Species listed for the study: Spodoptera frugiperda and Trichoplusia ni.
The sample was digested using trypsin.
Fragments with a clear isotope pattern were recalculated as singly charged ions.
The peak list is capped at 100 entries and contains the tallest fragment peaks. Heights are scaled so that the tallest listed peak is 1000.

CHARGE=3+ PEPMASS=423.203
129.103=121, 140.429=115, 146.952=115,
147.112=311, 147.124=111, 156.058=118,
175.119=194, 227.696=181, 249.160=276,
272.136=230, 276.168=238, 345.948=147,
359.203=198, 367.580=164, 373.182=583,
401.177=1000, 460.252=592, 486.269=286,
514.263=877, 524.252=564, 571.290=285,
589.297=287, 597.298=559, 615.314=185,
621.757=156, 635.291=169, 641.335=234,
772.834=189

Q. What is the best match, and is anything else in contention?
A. DREITETM[+15.9949]TR
Assignment confidence: almost certain, 99%
Other candidates: n/a

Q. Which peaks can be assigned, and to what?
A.
| m/z | ion |
|---|---|
| 175.12 | y1 |
| 272.14 | b2 |
| 276.17 | y2 |
| 359.20 | y3-CH4SO |
| 373.18 | a3 |
| 401.18 | b3 |
| 460.25 | y4-CH4SO |
| 486.27 | a4 |
| 514.26 | b4 |
| 524.25 | y4 |
| 589.30 | y5-CH4SO |
| 597.30 | b5-H2O |
| 615.31 | b5 |

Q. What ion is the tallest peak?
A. The signal at m/z 401.177 is annotated b3: the first 3 residues (DRE), charge 1+.

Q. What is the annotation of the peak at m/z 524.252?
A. For m/z 524.252, the assignment is y4: the last 4 residues (TMTR), charge 1+.